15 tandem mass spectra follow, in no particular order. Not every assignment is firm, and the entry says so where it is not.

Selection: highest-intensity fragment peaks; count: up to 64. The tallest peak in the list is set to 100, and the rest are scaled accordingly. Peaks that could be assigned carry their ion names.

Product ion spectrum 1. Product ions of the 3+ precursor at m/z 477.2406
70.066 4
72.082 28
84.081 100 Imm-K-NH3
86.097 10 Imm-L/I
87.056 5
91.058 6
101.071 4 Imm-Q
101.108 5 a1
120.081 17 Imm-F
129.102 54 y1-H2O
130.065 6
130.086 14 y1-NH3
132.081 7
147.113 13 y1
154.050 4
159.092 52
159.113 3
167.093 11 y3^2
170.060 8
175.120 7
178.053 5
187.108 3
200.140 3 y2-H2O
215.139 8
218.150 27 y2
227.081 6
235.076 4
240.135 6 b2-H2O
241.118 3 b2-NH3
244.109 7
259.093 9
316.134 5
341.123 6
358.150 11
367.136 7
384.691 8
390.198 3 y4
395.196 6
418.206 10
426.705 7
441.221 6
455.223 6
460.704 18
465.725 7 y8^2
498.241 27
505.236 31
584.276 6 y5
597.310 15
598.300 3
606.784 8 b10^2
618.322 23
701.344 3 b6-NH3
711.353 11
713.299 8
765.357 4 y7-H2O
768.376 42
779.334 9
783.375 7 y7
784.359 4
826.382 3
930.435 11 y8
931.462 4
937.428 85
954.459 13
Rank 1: KEEIFAQH[Carbamidomethyl]GDAK, 50% / KEEIFAQHGD[Carbamidomethyl]AK, 25%

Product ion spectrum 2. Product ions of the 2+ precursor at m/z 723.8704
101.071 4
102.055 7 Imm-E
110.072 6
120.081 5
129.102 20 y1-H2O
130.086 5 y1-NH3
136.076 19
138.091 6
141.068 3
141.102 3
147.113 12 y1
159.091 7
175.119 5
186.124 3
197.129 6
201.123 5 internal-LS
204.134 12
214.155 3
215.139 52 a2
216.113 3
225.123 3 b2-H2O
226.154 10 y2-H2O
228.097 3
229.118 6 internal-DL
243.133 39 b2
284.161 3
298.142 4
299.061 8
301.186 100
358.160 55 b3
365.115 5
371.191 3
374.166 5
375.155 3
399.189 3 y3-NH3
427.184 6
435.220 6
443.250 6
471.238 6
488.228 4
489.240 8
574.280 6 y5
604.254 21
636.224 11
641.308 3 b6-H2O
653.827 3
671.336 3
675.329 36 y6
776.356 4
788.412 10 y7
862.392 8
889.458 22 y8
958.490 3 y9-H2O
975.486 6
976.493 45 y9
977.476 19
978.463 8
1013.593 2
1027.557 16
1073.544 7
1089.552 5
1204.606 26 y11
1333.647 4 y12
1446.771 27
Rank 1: LEDLSTITSAD[Carbamidomethyl]PK, 20% / LEDLSTITSADPK[Carbamidomethyl], 5%

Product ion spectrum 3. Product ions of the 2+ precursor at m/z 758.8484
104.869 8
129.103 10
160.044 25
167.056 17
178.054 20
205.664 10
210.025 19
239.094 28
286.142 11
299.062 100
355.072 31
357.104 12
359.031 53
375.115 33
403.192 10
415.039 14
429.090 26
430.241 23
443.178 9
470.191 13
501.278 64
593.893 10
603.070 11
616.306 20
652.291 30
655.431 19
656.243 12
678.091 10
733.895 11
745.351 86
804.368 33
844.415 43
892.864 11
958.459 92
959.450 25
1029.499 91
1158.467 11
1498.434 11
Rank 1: unidentified

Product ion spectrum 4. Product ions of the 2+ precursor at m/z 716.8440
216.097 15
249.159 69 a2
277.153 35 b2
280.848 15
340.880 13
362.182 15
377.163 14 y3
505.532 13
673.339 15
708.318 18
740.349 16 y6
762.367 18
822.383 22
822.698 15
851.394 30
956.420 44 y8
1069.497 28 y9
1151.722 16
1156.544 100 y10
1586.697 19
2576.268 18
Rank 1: YLSLTDYSLDS[Formyl]K, 35%

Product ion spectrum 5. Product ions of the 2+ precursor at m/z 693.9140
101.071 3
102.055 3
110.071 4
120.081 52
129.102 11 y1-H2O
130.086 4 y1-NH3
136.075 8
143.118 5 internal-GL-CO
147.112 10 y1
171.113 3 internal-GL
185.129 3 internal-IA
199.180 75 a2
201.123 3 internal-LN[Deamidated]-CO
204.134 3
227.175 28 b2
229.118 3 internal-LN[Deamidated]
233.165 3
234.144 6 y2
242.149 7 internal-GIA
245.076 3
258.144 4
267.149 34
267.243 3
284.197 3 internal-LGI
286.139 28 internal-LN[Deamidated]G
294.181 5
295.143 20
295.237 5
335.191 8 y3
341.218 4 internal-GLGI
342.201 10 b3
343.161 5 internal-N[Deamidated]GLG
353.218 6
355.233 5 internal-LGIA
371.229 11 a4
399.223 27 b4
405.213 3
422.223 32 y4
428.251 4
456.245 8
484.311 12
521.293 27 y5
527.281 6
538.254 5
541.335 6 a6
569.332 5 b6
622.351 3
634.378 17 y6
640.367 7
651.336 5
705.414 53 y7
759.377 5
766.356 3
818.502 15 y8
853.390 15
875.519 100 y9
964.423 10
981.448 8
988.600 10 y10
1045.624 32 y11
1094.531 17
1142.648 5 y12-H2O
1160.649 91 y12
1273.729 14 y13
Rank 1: ILN[Deamidated]GLGIAIVSTSK, 99%

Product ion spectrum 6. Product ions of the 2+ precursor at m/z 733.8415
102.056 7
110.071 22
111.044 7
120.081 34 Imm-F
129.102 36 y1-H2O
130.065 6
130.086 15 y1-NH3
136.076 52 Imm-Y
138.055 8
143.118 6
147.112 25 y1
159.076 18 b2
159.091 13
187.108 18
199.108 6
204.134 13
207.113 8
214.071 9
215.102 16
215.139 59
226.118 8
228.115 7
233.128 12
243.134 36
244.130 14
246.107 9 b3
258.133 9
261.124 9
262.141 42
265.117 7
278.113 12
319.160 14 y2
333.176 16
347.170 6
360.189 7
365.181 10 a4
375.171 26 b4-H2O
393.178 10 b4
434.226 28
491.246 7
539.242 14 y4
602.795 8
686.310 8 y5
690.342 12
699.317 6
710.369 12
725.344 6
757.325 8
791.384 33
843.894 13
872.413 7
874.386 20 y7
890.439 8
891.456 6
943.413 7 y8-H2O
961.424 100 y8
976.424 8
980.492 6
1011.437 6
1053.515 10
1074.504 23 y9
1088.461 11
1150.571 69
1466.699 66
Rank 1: TGSFISSTFYGD[Carbamidomethyl]K, 60%

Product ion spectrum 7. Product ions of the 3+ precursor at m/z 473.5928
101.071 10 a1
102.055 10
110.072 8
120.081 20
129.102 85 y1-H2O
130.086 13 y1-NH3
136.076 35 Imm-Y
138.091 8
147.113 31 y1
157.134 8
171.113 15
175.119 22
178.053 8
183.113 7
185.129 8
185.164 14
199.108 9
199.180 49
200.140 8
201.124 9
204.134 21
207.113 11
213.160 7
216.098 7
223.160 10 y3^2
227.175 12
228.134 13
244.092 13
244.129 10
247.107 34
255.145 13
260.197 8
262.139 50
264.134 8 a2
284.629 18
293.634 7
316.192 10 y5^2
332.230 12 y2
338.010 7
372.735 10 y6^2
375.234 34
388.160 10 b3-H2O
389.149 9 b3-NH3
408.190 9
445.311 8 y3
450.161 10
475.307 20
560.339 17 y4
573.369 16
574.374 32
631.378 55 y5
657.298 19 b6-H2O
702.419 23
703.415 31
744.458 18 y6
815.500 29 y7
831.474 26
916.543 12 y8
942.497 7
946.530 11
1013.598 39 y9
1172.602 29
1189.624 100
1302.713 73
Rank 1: QYNPTAIADLK[Carbamidomethyl]K, 75%

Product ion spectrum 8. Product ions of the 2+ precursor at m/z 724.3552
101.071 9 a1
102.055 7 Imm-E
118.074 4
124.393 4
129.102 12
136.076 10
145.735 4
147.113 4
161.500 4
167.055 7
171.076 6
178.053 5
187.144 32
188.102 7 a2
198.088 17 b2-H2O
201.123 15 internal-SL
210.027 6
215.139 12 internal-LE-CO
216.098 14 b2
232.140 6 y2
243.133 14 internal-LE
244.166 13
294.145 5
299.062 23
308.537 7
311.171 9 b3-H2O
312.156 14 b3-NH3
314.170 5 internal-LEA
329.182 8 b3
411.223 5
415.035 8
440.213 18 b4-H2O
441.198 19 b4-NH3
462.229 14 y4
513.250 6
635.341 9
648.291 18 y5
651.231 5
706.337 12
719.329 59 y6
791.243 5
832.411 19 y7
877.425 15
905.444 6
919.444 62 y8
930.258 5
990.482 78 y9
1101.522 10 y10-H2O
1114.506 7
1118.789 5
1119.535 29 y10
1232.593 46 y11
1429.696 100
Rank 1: QSLEASLAE[Carbamidomethyl]TEGR, 75%

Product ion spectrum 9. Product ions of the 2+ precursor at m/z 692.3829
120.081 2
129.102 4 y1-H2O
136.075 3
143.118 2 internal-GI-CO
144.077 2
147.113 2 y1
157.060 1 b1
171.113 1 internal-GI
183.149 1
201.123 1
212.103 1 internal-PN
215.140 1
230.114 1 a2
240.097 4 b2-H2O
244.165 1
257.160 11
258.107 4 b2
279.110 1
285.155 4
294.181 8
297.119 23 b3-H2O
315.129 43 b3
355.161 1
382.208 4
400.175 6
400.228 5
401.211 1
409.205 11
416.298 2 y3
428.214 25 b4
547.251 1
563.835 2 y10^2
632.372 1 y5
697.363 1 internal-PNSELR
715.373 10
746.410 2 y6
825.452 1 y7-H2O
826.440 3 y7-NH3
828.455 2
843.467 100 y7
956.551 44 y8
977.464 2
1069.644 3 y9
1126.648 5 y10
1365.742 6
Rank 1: [Formyl]-QTGILPNSELRK, 90%

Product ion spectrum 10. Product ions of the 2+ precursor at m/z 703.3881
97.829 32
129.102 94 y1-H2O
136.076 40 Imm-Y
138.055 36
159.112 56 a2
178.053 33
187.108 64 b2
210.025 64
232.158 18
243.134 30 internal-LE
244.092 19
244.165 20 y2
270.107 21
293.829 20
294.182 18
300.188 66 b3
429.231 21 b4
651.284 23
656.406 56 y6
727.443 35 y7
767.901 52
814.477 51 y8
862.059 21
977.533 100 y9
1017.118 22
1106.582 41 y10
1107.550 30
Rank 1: SVLEYSAGLGK[Carbamidomethyl]PK, 70%

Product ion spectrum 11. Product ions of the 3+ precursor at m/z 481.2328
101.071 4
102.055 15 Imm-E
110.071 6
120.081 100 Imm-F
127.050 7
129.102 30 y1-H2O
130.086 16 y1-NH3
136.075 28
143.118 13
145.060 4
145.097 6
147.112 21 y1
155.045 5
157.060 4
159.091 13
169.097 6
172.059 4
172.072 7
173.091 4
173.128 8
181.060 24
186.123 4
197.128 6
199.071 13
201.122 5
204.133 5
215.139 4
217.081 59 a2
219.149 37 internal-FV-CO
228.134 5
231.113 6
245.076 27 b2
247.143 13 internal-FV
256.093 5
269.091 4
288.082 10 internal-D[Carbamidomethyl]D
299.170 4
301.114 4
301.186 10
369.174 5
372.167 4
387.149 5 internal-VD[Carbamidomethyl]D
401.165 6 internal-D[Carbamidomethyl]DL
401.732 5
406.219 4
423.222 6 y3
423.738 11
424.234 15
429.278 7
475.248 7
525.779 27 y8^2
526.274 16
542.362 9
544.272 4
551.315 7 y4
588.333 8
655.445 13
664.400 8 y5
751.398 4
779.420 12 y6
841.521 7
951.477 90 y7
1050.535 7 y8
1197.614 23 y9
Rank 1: DEFVD[Carbamidomethyl]DLKFEK, 65% / DEFVDD[Carbamidomethyl]LKFEK, 10%

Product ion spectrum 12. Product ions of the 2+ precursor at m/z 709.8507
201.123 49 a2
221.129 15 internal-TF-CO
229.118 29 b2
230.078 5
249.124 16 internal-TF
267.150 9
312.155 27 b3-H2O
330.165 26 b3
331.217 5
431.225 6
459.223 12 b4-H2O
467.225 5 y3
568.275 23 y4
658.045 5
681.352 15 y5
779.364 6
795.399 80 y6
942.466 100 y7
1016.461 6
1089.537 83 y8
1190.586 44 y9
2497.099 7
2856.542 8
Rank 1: DLTFFNLTYT[Formyl]R, 85%

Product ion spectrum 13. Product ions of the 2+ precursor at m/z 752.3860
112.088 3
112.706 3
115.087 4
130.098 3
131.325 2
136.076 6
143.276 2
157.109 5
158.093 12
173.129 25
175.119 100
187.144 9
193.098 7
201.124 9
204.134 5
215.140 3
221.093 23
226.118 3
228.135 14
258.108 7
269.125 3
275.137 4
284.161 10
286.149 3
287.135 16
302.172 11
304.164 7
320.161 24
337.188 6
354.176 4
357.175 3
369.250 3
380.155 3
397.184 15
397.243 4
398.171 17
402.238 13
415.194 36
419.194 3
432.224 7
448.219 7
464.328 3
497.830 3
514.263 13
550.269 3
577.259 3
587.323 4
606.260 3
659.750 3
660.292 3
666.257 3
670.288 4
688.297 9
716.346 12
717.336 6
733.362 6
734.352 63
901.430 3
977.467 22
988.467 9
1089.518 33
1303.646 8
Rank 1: unassigned

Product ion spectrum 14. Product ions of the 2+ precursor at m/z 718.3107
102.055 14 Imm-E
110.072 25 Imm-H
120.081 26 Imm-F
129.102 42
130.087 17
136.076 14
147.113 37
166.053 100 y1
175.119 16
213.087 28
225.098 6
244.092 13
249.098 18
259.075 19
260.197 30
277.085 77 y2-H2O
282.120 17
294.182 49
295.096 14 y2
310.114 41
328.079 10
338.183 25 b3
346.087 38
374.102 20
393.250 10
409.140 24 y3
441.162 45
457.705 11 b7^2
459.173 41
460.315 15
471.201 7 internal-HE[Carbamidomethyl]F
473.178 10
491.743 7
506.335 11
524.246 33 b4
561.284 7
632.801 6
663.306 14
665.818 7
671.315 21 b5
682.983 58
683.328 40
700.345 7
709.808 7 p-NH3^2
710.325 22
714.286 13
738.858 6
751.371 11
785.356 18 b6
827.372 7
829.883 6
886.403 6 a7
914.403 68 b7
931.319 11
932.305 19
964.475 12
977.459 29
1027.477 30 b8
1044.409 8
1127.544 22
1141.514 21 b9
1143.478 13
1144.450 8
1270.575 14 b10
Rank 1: SLHE[Carbamidomethyl]FNELNEM[Oxidation], 70%

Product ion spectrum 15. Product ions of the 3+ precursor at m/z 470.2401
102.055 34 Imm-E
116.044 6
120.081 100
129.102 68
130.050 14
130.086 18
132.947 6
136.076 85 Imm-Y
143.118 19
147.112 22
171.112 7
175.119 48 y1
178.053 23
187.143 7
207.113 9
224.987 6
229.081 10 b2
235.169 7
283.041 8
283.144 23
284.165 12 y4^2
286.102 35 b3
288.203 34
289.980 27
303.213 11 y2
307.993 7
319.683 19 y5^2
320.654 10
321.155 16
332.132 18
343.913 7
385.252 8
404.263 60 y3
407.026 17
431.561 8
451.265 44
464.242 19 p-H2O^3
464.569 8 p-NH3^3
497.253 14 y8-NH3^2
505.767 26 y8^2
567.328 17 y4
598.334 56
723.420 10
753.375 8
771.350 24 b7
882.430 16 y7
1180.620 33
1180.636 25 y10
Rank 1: [Formyl]-AEGLKEDAYTKR, 85%

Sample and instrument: Organism: Flavobacterium johnsoniae. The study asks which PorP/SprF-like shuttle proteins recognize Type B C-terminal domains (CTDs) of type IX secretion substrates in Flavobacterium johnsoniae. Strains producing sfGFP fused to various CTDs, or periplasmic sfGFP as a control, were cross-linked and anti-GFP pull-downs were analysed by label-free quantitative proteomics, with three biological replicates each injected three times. Enzyme used for proteolysis: trypsin. MS used: Q Exactive Plus. Where isotope peaks gave a fragment's charge, it was converted to its singly charged m/z.